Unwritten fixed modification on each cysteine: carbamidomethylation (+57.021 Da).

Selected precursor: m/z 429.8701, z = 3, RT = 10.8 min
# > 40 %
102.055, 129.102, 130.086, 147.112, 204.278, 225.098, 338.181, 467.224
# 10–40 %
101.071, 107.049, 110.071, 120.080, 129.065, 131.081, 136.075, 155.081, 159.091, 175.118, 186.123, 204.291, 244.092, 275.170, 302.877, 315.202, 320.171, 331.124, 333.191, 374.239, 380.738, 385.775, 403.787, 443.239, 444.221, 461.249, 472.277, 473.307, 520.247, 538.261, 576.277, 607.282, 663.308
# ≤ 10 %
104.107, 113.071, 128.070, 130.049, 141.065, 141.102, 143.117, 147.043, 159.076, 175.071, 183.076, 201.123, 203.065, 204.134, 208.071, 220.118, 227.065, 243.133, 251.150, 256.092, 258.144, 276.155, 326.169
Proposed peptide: SHLEASSDQWK [near certain, 99%]
Modifications: none | Elemental formula: C55H82N16O20 | Calculated mass: 1286.5891 Da | Share of listed intensity explained: 52% | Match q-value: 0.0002 | Precursor neutral mass: 1286.588 Da
Fragment assignments: y1-H2O (129.102), b2 (225.098), b3 (338.181), b4 (467.224), y1-NH3 (130.086), Imm-E (102.055), y1 (147.112), Imm-W (159.091), y2 (333.191), b5 (538.261), y5 (663.308), y3-NH3 (444.221), Imm-H (110.071), y4 (576.277), Imm-Q (101.071), y3-H2O (443.239), y3 (461.249), b6-H2O (607.282), internal SDQ (331.124), b3-H2O (320.171), b5-H2O (520.247)

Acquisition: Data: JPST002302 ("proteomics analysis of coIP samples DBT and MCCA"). Organism(s): Mus musculus. Sample conditions: genotype: wild type; treatment: anti-MCCA antibody pull-down. The protease used was trypsin. Note that the data were acquired on Q Exactive with HCD fragmentation.